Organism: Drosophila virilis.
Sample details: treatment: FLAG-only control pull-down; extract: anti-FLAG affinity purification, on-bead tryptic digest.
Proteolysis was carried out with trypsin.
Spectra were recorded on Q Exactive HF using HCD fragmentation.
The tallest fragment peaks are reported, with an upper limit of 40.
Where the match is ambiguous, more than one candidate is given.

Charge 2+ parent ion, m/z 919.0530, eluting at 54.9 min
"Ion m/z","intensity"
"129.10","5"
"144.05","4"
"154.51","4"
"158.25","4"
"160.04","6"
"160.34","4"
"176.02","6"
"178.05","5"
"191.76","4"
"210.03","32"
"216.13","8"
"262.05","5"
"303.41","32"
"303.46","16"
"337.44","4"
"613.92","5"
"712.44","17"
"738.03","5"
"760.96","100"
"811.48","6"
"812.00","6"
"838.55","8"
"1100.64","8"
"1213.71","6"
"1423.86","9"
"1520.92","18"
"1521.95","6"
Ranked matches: {"SKTPPLLTVQQIKVER": "high, 90%"}
Modified residues: none
Precursor mass error: +4.4 ppm
Protein: Serine/arginine repetitive matrix protein 2 (Dvir\GJ13409, B4LBE3)
Residues: 811-826
Protein's organism: Drosophila virilis
Annotation: {"b(2)": 216.13, "y(12)++": 712.44, "y(13)++": 760.96, "y(14)++": 811.48, "y(9)": 1100.64, "y(10)": 1213.71, "y(12)": 1423.86, "y(13)": 1520.92}